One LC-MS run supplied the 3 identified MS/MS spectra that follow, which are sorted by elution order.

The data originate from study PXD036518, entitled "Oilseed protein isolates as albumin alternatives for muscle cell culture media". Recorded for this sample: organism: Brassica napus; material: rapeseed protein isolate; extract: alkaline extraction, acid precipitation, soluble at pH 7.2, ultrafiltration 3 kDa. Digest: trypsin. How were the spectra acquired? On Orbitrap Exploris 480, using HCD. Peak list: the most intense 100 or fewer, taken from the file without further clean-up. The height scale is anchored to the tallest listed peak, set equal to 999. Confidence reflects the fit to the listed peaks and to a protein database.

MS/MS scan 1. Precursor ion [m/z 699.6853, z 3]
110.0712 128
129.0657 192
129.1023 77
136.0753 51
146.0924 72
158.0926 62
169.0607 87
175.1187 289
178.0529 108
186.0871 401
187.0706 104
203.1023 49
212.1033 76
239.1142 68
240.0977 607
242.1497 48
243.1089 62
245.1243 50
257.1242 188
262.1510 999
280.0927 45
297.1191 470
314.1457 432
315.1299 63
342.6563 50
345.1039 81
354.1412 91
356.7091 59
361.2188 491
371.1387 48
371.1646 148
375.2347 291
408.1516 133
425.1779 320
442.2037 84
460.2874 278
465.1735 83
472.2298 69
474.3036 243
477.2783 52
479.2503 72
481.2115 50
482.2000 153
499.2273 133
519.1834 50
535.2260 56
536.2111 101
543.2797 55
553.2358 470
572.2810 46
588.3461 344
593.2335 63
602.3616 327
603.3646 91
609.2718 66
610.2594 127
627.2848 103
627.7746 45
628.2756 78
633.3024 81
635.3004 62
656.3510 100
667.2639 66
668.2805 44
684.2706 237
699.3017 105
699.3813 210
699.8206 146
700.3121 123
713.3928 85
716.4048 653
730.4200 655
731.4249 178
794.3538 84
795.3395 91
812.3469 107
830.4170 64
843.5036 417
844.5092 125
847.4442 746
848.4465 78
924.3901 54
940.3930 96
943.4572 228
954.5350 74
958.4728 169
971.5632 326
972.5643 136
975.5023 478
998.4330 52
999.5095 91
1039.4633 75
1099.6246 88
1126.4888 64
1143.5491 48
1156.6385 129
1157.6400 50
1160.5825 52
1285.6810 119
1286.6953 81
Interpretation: QQGGQQGQQ[Deamidated]GQQLQQVISR 95%
Elemental formula: C84H141N31O32
Bonds covered: 16 of 18
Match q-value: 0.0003
Protein: (rape) hypothetical protein (DARMORV10_A01P18330.1, A0A816XTY0)
Annotated peaks:
y2: 262.15
y6: 730.42
b2-NH3: 240.10
b3-NH3: 297.12
b3: 314.15
y7: 843.50
int(QG): 186.09
y5: 602.36
y8: 971.56
y3: 375.23
y1: 175.12
y4: 474.30
b2: 257.12
y6 iso1: 731.42
b5-NH3: 482.20
b4: 371.16
y8 iso1: 972.56
b5: 499.23
y10: 1156.64
b6-NH3: 610.26
y7 iso1: 844.51
y11: 1285.68
int(Q[Deamidated]G): 187.07
b6: 627.28
b8-NH3: 795.34
b4-NH3: 354.14
y5 iso1: 603.36
y9: 1099.62
y6-NH3: 713.39
int(QQGQ): 442.20
b8-H2O: 794.35
y11 iso1: 1286.70
y8-NH3: 954.54
b2-H2O: 239.11
b6-H2O: 609.27
b11: 1126.49
int(GQQ[Deamidated]): 315.13
y1-NH3: 158.09
int(QGG): 243.11
y6-H2O++: 356.71
b10: 998.43
y8-H2O++: 477.28
b5-H2O: 481.21
y10 iso1: 1157.64
y2-NH3: 245.12
int(QL): 242.15

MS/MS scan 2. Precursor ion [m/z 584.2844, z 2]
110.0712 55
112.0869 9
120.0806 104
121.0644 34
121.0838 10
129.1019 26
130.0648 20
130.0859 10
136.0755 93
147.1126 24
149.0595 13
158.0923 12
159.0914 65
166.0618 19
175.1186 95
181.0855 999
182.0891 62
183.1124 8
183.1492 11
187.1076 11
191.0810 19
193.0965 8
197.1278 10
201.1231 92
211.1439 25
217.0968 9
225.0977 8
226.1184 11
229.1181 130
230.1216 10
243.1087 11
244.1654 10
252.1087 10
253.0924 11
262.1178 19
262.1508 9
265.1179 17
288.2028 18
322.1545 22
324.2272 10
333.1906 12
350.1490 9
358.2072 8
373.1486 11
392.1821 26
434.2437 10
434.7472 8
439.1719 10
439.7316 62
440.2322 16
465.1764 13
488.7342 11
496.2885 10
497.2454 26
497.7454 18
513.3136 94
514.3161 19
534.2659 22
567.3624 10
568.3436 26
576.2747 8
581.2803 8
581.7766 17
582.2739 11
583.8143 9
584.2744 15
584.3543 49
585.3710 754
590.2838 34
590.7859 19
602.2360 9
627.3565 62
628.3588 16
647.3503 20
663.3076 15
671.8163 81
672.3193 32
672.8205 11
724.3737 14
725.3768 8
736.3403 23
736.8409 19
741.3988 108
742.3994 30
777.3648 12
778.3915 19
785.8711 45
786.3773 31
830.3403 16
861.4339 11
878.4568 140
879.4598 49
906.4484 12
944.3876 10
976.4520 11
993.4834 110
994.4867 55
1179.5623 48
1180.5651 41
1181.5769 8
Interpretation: FNQMISNWK 90%
Elemental formula: C53H78N14O14S
Bonds covered: 6 of 8
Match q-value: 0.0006
Annotated peaks:
immonium F: 120.08
immonium W: 159.09
y1-H2O: 129.10
y1: 147.11
y4: 534.27
y5: 647.35
y6: 778.39
b2: 262.12
y2: 333.19
y7: 906.45
b3-NH3: 373.15
immonium F iso1: 121.08
y1-NH3: 130.09

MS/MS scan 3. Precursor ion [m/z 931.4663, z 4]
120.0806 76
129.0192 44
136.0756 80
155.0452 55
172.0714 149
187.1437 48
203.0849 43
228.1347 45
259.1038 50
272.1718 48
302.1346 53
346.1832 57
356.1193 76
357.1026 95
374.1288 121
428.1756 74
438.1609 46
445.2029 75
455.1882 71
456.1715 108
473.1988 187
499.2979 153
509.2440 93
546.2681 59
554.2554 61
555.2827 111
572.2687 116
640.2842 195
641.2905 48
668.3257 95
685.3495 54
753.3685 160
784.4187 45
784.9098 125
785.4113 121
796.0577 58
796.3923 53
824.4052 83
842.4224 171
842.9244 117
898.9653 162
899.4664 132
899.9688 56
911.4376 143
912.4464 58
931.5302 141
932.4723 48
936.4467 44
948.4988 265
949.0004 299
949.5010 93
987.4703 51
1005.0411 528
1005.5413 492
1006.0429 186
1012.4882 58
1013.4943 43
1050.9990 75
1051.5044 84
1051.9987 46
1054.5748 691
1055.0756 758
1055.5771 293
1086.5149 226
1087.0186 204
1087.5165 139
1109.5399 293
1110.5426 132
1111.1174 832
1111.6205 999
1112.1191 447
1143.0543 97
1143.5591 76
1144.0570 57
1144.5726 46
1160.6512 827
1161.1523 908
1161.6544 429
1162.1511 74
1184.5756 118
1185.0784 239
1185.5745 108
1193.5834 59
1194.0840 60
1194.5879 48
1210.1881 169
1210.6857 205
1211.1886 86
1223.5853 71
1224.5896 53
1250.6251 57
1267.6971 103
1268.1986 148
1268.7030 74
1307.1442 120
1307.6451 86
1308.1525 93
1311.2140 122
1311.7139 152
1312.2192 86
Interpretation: AMEALSEGKFDEAIEHLTQAITLNPTSAIMYGNR at M+1 99%
Elemental formula: C161H257N43O54S2
Bonds covered: 15 of 33
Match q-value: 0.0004
Annotated peaks:
y10: 1109.54
b22-NH3++: 1185.08
b20++: 1086.51
b20++ iso1: 1087.02
y5: 640.28
y6: 753.37
y8: 911.44
b20++ iso2: 1087.52
y10 iso1: 1110.54
b24++: 1307.14
b22-H2O++: 1184.58
b22-NH3++ iso1: 1185.57
b21++: 1143.05
b24++ iso2: 1308.15
y4: 509.24
b24++ iso1: 1307.65
b19++ iso1: 1051.50
y7: 824.41
immonium Y: 136.08
immonium F: 120.08
b21++ iso1: 1143.56
b19++: 1051.00
y11: 1223.59
b22++ iso1: 1194.08
b22++: 1193.58
y10-H2O++: 546.27
y9: 1012.49
b22+++: 796.06
y8 iso1: 912.45
b21++ iso2: 1144.06
y3: 346.18
b22+++ iso1: 796.39
y11 iso1: 1224.59
b22++ iso2: 1194.59
y5 iso1: 641.29
b19++ iso2: 1052.00
b17++: 936.45
b2: 203.08
y9 iso1: 1013.49